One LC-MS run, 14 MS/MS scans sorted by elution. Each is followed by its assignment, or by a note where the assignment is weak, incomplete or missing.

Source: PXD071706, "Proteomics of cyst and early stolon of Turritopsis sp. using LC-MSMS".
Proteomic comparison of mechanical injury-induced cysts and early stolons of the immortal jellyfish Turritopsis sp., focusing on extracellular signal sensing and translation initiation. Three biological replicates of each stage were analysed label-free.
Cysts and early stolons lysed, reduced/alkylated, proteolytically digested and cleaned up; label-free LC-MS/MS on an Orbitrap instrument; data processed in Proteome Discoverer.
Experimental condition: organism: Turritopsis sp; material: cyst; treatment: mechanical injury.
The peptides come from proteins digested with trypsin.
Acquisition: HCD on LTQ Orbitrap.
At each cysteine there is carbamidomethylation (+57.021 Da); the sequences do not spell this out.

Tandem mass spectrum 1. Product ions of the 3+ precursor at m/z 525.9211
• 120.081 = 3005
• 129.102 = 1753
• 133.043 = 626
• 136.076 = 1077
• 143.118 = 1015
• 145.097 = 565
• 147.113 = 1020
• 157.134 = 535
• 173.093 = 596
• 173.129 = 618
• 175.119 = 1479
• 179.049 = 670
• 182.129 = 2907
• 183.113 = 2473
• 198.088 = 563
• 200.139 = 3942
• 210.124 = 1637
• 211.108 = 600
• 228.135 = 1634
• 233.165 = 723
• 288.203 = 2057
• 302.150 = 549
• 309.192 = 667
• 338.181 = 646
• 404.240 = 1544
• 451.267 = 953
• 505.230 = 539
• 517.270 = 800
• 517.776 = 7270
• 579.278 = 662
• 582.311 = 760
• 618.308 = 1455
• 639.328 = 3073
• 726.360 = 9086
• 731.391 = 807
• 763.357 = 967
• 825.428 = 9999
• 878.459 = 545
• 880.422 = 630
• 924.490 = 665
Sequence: GCAIQCAMLSHTVK
Match probability: 60%
Lower-ranked matches: none
Observed mass: 1574.741 Da
Matched peaks:
147.11 y1
129.10 y1-H2O
579.28 y10-NH3^2
133.04 immonium C(cam)

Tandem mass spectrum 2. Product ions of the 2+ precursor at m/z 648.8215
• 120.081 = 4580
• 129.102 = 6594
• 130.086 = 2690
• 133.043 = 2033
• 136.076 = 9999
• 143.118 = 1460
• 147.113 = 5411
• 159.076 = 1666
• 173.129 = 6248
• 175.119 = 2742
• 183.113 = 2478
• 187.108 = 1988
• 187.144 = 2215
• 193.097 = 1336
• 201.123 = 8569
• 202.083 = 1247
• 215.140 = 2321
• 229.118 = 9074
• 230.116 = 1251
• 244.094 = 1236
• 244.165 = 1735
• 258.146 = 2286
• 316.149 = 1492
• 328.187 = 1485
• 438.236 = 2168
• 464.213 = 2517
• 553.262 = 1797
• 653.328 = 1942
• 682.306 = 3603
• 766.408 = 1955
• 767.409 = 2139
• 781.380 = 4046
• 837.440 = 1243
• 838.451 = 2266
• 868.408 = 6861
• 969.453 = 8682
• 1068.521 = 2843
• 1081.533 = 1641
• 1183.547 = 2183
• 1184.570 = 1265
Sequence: LDVTSVEDYQK
Match probability: 99%
Lower-ranked matches: none
Calculated mass: 1295.6245 Da
Precursor mass error: +3.0 ppm
Observed mass: 1295.628 Da
Matched peaks:
147.11 y1
438.24 y3
553.26 y4
682.31 y5
781.38 y6
868.41 y7
969.45 y8
1068.52 y9
1183.55 y10
229.12 b2
328.19 b3
129.10 y1-H2O
130.09 y1-NH3
258.15 y2-NH3
201.12 a2
187.11 int. SV
316.15 int. DVT
136.08 immonium Y

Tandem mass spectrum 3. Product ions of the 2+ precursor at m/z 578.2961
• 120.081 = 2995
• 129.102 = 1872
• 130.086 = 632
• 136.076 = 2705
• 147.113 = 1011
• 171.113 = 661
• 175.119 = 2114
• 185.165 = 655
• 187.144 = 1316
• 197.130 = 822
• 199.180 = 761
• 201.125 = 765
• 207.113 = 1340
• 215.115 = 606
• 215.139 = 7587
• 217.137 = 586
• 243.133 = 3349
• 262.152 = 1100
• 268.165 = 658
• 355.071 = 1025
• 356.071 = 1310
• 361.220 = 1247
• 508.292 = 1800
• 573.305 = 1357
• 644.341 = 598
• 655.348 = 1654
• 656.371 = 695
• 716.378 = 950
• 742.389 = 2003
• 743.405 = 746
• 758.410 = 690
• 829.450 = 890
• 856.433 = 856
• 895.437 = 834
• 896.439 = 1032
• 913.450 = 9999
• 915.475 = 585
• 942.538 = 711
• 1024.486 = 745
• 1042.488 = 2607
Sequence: LEGNSFFVSR
Match probability: 99%
Lower-ranked matches: none
Calculated mass: 1154.5720 Da
Precursor mass error: +4.9 ppm
Observed mass: 1154.578 Da
Matched peaks:
175.12 y1
262.15 y2
361.22 y3
508.29 y4
655.35 y5
742.39 y6
856.43 y7
913.45 y8
1042.49 y9
243.13 b2
895.44 y8-H2O
896.44 y8-NH3
1024.49 y9-H2O
215.14 a2
120.08 immonium F

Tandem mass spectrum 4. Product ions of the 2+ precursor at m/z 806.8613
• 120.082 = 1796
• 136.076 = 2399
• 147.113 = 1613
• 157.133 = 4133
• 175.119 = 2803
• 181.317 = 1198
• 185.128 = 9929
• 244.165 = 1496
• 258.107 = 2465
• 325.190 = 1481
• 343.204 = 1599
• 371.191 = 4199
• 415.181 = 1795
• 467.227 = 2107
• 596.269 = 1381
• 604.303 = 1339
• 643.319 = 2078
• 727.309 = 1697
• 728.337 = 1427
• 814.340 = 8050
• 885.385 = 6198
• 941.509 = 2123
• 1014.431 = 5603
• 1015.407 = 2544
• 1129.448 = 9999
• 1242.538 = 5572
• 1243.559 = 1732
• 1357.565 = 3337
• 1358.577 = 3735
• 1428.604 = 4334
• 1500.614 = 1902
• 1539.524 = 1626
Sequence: ALADEEVHDGDENAK
Match probability: 90%
Lower-ranked matches: none
Calculated mass: 1611.7013 Da
Precursor mass error: +4.2 ppm
Observed mass: 1611.708 Da
Matched peaks:
147.11 y1
885.39 y8
1242.54 y11
1357.57 y12
1428.60 y13
185.13 b2
371.19 b4
728.34 b7
157.13 a2
1358.58 y12 iso1

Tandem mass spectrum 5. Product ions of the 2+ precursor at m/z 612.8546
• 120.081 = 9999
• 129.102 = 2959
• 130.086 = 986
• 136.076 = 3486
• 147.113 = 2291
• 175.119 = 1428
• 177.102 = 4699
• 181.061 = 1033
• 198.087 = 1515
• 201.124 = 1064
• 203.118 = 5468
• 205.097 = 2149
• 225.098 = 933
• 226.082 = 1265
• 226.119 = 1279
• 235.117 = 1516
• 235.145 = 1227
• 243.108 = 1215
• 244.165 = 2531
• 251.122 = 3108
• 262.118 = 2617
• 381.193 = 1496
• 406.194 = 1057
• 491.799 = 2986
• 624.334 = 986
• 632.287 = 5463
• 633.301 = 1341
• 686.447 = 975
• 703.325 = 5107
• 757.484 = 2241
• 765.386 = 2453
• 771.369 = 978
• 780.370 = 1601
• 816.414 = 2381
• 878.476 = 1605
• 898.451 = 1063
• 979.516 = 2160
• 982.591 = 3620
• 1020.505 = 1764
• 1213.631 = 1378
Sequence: QNPQAVIDVLK
Match probability: 90%
Lower-ranked matches: none
Calculated mass: 1223.6874 Da
Precursor mass error: +5.9 ppm
Observed mass: 1223.695 Da
Matched peaks:
147.11 y1
686.45 y6
757.48 y7
982.59 y9
491.80 y9^2
243.11 b2
129.10 y1-H2O
130.09 y1-NH3
225.10 b2-H2O
226.08 b2-NH3

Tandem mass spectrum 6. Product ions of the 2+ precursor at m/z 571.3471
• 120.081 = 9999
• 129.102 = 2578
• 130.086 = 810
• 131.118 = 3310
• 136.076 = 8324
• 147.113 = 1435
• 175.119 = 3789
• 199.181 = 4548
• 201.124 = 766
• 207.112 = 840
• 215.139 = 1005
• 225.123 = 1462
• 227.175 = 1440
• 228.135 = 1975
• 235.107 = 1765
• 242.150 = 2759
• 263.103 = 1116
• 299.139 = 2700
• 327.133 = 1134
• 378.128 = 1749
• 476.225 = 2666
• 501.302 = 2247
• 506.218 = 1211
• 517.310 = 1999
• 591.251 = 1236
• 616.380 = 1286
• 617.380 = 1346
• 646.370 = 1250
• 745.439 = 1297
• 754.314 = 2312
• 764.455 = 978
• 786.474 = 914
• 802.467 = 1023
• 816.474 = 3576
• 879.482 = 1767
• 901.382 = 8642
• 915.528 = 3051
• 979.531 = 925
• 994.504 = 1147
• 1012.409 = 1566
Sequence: LLEEALQVVK
Match probability: 90%
Lower-ranked matches: none
Calculated mass: 1140.6754 Da
Precursor mass error: +3.7 ppm
Observed mass: 1140.680 Da
Matched peaks:
147.11 y1
786.47 y7
915.53 y8
227.18 b2
129.10 y1-H2O
130.09 y1-NH3
879.48 b8-NH3
199.18 a2

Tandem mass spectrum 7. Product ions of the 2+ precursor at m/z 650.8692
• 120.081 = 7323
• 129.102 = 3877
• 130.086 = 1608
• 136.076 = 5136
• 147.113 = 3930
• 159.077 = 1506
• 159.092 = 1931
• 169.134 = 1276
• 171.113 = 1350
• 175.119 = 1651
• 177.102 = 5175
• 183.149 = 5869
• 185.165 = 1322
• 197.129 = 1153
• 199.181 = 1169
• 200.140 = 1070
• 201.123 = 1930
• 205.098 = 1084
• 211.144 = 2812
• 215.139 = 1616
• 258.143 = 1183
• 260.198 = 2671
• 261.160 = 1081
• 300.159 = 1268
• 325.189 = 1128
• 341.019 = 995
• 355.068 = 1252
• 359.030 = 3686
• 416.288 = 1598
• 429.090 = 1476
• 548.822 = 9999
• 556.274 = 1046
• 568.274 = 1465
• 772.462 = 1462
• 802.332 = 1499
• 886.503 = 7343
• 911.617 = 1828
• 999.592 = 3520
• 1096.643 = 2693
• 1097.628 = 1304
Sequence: GFPLNNEIGVLK
Match probability: 99%
Lower-ranked matches: none
Calculated mass: 1299.7187 Da
Precursor mass error: +4.0 ppm
Observed mass: 1299.724 Da
Matched peaks:
147.11 y1
260.20 y2
416.29 y4
772.46 y7
886.50 y8
999.59 y9
1096.64 y10
548.82 y10^2
205.10 b2
129.10 y1-H2O
130.09 y1-NH3
177.10 a2
171.11 int. IG
183.15 int. PL-CO
211.14 int. PL
300.16 int. EIG
325.19 int. PLN
568.27 int. PLNNE
120.08 immonium F

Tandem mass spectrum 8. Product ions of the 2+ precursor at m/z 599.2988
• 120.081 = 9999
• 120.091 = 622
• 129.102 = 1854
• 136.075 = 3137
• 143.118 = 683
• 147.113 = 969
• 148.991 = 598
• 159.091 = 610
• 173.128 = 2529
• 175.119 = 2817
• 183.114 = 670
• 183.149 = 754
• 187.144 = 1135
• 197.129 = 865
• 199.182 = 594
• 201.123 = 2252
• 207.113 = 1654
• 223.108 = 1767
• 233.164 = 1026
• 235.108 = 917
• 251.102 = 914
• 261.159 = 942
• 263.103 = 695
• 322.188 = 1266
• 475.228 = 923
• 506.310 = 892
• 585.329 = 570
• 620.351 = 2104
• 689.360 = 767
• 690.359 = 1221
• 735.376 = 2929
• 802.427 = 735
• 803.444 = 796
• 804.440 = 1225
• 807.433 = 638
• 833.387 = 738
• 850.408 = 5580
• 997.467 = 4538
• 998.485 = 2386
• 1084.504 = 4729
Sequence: LSFDDNALFR
Match probability: 99%
Lower-ranked matches: none
Calculated mass: 1196.5826 Da
Precursor mass error: +0.4 ppm
Observed mass: 1196.583 Da
Matched peaks:
175.12 y1
322.19 y2
506.31 y4
620.35 y5
735.38 y6
850.41 y7
997.47 y8
1084.50 y9
201.12 b2
833.39 y7-NH3
183.11 b2-H2O
173.13 a2
207.11 int. SF-CO
233.16 int. LF-CO
235.11 int. SF
261.16 int. LF
263.10 int. FD
120.08 immonium F

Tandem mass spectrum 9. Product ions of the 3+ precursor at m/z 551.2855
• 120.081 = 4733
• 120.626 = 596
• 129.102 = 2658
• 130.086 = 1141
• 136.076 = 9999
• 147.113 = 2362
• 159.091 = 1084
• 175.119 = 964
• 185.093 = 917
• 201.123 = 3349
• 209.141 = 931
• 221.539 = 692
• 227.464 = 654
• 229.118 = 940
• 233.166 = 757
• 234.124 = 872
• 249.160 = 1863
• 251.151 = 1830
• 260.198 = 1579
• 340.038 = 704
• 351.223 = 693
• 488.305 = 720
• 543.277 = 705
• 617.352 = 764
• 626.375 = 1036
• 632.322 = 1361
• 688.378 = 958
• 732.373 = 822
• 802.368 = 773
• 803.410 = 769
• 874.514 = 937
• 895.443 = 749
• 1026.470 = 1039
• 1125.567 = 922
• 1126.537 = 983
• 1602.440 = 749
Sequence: YIIHVMYDEIDIK
Match probability: 99%
Lower-ranked matches: none
Calculated mass: 1650.8327 Da
Precursor mass error: +1.2 ppm
Observed mass: 1650.835 Da
Matched peaks:
147.11 y1
260.20 y2
488.31 y4
617.35 y5
732.37 y6
895.44 y7
1026.47 y8
1125.57 y9
626.38 b5
129.10 y1-H2O
130.09 y1-NH3
249.16 a2
201.12 int. ID-CO
229.12 int. ID
251.15 int. IH
136.08 immonium Y

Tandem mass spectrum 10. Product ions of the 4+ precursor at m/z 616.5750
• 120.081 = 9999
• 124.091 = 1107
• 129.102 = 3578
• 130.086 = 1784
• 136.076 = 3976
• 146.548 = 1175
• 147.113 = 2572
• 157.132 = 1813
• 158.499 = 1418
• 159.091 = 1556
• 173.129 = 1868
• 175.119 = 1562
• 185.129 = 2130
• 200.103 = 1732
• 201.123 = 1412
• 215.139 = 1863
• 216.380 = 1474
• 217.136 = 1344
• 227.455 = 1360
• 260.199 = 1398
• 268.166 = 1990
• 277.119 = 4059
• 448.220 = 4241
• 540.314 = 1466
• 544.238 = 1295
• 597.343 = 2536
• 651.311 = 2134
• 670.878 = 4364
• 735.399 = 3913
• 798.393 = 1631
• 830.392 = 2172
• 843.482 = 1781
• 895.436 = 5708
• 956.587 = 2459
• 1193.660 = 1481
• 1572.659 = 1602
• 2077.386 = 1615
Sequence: KWTRPPISLNFEVPFSCSGLK
Match probability: 90%
Lower-ranked matches: none
Calculated mass: 2462.2780 Da
Precursor mass error: -2.9 ppm
Observed mass: 2462.271 Da
Matched peaks:
147.11 y1
260.20 y2
651.31 y6
895.44 y8
448.22 y8^2
597.34 b10^2
670.88 b11^2
735.40 b12^2
129.10 y1-H2O
130.09 y1-NH3
200.10 b3-NH3^2
173.13 int. IS-CO
201.12 int. IS
277.12 int. FE
120.08 immonium F
159.09 immonium W

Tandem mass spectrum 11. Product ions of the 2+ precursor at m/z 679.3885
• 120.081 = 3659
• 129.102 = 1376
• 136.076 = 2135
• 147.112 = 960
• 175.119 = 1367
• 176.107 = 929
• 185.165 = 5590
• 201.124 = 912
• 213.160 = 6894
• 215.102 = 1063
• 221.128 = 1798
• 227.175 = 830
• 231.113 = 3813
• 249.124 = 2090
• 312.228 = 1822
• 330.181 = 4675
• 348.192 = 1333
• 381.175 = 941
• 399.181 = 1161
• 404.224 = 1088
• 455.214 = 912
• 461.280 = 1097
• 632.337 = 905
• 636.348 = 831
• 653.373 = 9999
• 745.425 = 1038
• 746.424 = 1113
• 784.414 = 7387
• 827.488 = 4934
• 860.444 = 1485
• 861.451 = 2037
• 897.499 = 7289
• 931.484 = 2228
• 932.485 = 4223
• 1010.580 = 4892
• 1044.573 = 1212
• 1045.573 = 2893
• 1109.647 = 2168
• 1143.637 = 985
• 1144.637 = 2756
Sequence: FTVLLMPNGPLR
Match probability: 99%
Lower-ranked matches: none
Calculated mass: 1356.7588 Da
Precursor mass error: +2.7 ppm
Observed mass: 1356.762 Da
Matched peaks:
175.12 y1
653.37 y6
784.41 y7
897.50 y8
1010.58 y9
1109.65 y10
249.12 b2
348.19 b3
461.28 b4
636.35 y6-NH3
231.11 b2-H2O
330.18 b3-H2O
221.13 a2
185.17 int. VL-CO
201.12 int. TV
213.16 int. VL
227.18 int. LL
120.08 immonium F

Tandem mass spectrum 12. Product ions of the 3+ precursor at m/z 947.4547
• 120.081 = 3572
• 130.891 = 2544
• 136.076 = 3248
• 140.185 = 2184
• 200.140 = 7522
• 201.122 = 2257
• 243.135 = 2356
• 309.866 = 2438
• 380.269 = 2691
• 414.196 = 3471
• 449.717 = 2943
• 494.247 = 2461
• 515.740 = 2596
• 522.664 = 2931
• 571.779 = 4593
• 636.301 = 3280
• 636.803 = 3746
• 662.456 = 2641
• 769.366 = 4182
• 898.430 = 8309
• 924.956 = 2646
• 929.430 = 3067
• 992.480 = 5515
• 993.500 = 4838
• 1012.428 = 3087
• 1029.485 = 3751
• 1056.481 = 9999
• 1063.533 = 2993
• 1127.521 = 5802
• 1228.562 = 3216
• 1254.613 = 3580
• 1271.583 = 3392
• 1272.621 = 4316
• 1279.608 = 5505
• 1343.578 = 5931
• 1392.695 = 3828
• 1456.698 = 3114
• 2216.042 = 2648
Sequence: QVEVDGAQAMLEILDTAGTEQFTAM(ox)R
Match probability: 90%
Lower-ranked matches: none
Calculated mass: 2839.3368 Da
Precursor mass error: +1.9 ppm
Observed mass: 2839.342 Da
Matched peaks:
494.25 y4
769.37 y6
449.72 y7^2
1056.48 y9
1127.52 y10
1228.56 y11
1343.58 y12
1456.70 y13
898.43 b9
1029.49 b10
1271.58 b12
992.48 y9-CH4SO
1012.43 b10-NH3
200.14 a2
243.14 int. LE
120.08 immonium F

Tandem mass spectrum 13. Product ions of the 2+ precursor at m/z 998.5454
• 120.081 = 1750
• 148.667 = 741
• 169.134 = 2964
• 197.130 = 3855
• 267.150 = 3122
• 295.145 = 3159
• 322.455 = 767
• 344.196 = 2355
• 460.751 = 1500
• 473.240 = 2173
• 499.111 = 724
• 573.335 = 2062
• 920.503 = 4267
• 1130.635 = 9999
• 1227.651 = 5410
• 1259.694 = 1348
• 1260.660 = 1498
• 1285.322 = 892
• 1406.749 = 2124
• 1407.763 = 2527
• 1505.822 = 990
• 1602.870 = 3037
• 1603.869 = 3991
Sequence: FFVPVFEPLPPQYFIR
Match probability: 90%
Lower-ranked matches: none
Calculated mass: 1995.0658 Da
Precursor mass error: +5.2 ppm
Observed mass: 1995.076 Da
Matched peaks:
920.50 y7
1130.64 y9
1406.75 y11
1505.82 y12
1602.87 y13
295.15 b2
267.15 a2
169.13 int. VP-CO
197.13 int. VP
344.20 int. FVP
473.24 int. PVFE
120.08 immonium F
1407.76 y11 iso1
1603.87 y13 iso1

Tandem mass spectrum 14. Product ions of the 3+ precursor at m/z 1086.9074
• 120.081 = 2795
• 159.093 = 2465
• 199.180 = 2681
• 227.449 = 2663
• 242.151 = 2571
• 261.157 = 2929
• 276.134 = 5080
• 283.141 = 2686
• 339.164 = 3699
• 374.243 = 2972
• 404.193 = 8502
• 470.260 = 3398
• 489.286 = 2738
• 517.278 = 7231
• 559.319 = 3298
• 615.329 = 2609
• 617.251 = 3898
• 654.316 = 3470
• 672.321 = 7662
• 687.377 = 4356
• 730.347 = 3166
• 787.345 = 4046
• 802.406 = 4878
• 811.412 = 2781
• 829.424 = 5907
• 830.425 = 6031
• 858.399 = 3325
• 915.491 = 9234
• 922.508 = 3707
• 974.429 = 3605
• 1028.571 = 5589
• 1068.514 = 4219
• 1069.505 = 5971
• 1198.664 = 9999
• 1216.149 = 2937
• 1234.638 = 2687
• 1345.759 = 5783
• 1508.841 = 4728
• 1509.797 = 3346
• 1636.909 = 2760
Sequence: FQQLPSQPGQTSPLLQYFGILLDQGQLNK
Match probability: 99%
Lower-ranked matches: none
Calculated mass: 3257.7085 Da
Precursor mass error: -2.5 ppm
Observed mass: 3257.700 Da
Matched peaks:
261.16 y2
374.24 y3
559.32 y5
687.38 y6
802.41 y7
915.49 y8
1028.57 y9
1198.66 y11
1345.76 y12
1508.84 y13
276.13 b2
404.19 b3
517.28 b4
829.42 b7
1509.80 b14
811.41 b7-H2O
489.29 a4
242.15 int. QL
283.14 int. QPG
470.26 int. LLDQ
120.08 immonium F
830.43 b7 iso1